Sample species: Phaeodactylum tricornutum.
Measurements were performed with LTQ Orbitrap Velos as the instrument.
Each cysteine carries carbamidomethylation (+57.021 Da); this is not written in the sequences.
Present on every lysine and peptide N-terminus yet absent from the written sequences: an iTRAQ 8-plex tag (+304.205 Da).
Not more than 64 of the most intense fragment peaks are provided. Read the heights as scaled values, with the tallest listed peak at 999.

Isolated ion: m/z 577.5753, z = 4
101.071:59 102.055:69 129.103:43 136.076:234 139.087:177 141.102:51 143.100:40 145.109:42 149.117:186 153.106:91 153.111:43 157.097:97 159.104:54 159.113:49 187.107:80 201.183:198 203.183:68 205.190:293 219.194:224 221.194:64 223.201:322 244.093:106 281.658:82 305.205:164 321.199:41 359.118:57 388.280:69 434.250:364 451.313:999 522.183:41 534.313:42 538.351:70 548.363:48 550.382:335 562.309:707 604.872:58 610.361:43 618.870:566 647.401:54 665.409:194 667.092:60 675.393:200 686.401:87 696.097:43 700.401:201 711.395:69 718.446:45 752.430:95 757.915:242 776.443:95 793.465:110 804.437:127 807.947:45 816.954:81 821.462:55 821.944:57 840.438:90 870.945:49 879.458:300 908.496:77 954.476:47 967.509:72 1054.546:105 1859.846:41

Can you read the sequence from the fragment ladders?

Taking the precursor at m/z 577.5753 with its charge of 4+, we get a neutral mass of 2306.272 Da.

y series, C-terminal residue first, counted from water plus a proton (19.018):
y1 451.313: +432.295 = K(+304.21)
y2 550.382: +99.069 = V
y3 665.409: +115.027 = D
y4 793.465: +128.056 = Q
y5 908.496: +115.031 = D
Mass difference, last y ion to MH+: 1398.78 = an open gap

The b-ion series, read from the N-terminus, with a start of 1.007 (one proton):
b1 434.250: +433.243 = E with the terminal +304.21
b2 562.309: +128.059 = Q
b3 675.393: +113.084 = L/I
b4 804.437: +129.044 = E

Joining the ladders at b 804.437 and y 908.496: 595.35 = a gap that may be K(+304.21) + Y (this step gives no order)

Sequence with mass gaps: EQLE<595.35>DQDVK. Read L as L or I.

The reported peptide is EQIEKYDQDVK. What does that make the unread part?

K[iTRAQ8plex]Y accounts for the 595.35 gap (calc. 595.364).
The whole peptide comes to 2306.289 Da, against 2306.272 measured.

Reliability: 99%
Assigned peaks: 451.313 = y1+; 550.382 = y2+; 665.409 = y3+; 793.465 = y4+; 908.496 = y5+; 752.430 = y7++; 816.954 = y8++; 434.250 = b1+; 562.309 = b2+; 675.393 = b3+; 804.437 = b4+; 618.870 = b5++; 700.401 = b6++; 757.915 = b7++; 821.944 = b8++; 879.458 = b9++; 776.443 = y4-NH3+; 807.947 = y8-H2O++; 610.361 = b5-NH3++; 870.945 = b9-NH3++; 534.313 = a2+; 647.401 = a3+; 244.093 = int. DQ; 359.118 = int. DQD; 522.183 = int. YDQD; 711.395 = int. KYD; 840.438 = int. EKYD; 101.071 = Imm-Q; 102.055 = Imm-E; 136.076 = Imm-Y